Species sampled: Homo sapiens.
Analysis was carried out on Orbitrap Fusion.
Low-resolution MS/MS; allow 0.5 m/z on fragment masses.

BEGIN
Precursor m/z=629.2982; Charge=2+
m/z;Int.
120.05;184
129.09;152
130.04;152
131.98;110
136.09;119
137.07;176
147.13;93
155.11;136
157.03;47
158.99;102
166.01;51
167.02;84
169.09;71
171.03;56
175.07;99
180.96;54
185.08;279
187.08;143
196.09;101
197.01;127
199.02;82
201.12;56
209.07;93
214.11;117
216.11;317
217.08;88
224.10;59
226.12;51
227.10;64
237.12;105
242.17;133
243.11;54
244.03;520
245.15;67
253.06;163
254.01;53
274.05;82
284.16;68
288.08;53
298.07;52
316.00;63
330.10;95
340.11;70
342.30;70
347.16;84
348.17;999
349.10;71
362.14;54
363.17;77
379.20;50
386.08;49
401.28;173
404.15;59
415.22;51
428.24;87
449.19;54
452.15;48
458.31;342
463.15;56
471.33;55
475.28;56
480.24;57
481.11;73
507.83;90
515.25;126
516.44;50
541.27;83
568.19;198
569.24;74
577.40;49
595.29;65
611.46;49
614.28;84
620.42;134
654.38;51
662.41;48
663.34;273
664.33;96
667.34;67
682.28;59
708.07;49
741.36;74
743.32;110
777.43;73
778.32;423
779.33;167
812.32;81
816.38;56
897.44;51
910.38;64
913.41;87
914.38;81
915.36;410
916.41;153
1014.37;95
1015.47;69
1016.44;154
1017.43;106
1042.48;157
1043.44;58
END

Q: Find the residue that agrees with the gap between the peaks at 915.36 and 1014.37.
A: For a gap of 99.01, the match is valine (V), with residue mass 99.07.

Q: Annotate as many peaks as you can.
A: {"y1+ +R[Label:13C(6)15N(4)]": 185.08, "y2+ +Y": 348.17, "y3+ +D": 463.15, "y5+ +SI": 663.34, "y6+ +D": 778.32, "y7+ +H": 915.36, "y7++": 458.31, "y8+ +V": 1014.37, "y8++": 507.83, "b2+ +GW": 244.03, "b4+ +VH": 480.24, "b5+ +D": 595.29, "b6+ +S": 682.28, "b8+ +ID": 910.38, "y1-H2O+": 167.02, "y2-H2O+": 330.10, "y7-H2O+": 897.44, "b2-H2O+": 226.12, "b7-H2O+": 777.43, "a2+": 216.11, "a4+": 452.15, "precursor-H2O++": 620.42, "immonium Y": 136.09, "immonium W": 158.99, "y5+ isotope": 664.33, "y6+ isotope": 779.33, "y7+ isotope": 916.41, "y8+ isotope": 1015.47}

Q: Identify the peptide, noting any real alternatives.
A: {"GWVHDSIDYR[Label:13C(6)15N(4)]": "99%"}

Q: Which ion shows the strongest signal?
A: The peak at m/z 348.17 comes from y2+, that is, the last 2 residues (YR), charge 1+.